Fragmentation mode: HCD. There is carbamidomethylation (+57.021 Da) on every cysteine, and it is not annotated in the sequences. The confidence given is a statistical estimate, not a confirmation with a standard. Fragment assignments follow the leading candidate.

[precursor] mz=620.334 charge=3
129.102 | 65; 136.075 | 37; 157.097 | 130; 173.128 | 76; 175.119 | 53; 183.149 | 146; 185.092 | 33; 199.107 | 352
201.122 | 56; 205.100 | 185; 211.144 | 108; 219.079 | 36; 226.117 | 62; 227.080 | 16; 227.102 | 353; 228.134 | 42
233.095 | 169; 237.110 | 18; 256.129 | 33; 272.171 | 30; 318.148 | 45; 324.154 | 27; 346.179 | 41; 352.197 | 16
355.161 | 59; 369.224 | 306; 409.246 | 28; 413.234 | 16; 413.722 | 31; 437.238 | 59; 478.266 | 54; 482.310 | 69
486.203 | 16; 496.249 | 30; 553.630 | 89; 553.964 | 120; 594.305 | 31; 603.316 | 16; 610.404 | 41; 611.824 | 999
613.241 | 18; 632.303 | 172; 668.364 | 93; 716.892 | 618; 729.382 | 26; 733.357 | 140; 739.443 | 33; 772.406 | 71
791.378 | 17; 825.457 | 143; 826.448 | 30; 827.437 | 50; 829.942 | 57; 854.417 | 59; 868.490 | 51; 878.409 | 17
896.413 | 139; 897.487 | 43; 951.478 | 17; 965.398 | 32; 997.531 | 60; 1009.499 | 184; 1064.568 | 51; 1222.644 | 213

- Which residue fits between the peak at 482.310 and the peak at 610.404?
  A residue mass of 128.095, that of lysine (K), matches the observed gap of 128.094.

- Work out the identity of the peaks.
  y(1) 175.119, y(2) 272.171, y(3) 369.224, y(4) 482.310, y(5) 610.404, y(6) 739.443, y(7) 868.490, y(8) 997.531, y(10) 1222.644, y(10) 2+ 611.824, y(11) 2+ 668.364, y(12) 2+ 716.892, y(14) 2+ 829.942, y(14) 3+ 553.630, b(2) 201.122, y(3)-NH3 352.197, y(10)-NH3 2+ 603.316, y(13)-H2O 2+ 772.406, a(2) 173.128, int(SP-CO) 157.097, int(PL-CO) 183.149, int(SP) 185.092, int(PE-CO) 199.107, int(PL) 211.144, int(PQ) 226.117, int(PE) 227.102, int(PEP) 324.154, int(PQE) 355.161, int(PEPL) 437.238, y(14) 3+ isotope 553.964

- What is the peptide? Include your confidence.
  LSPEPLPQEEEKLPPR (prob. 99%)